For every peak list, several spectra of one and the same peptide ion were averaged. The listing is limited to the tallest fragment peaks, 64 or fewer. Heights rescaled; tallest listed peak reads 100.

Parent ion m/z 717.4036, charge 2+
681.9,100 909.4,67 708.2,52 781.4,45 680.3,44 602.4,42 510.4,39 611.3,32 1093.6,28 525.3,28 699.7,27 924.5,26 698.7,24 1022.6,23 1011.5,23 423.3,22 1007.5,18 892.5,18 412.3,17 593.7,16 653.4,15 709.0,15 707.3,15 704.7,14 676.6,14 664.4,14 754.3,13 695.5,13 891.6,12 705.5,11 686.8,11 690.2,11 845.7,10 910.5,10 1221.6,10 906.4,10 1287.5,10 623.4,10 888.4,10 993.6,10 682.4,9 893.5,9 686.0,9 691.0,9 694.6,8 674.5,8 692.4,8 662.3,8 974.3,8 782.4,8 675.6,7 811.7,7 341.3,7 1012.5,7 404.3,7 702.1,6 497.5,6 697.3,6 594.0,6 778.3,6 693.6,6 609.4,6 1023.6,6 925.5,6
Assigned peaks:
* 423.3 = y3
* 510.4 = y4
* 623.4 = y5
* 680.3 = y6
* 781.4 = y7
* 909.4 = y8
* 1022.6 = y9
* 1093.6 = y10
* 1221.6 = y11
* 611.3 = y11(2+)
* 341.3 = b3
* 412.3 = b4
* 525.3 = b5
* 653.4 = b6
* 754.3 = b7
* 924.5 = b9
* 1011.5 = b10
* 662.3 = y6-H2O
* 602.4 = y11-H2O(2+)
* 993.6 = b10-H2O
* 708.2 = parent-H2O(2+)
* 782.4 = y7 isotope
* 910.5 = y8 isotope
* 925.5 = b9 isotope
* 1012.5 = b10 isotope
* 1023.6 = y9 isotope
Peptide matches:
1. LVQAIQTGLSFEK (firm, 99%)
Elemental formula: C65H108N16O20
Cleavages seen: 9 of 12
Species: Schizosaccharomyces pombe
Residues whose order the peaks leave open: L1-V2, F11-K13

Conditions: This sample is of Schizosaccharomyces pombe origin. The experiment used CID for fragmentation. Fragments were measured at unit resolution, so match them within 0.5 m/z.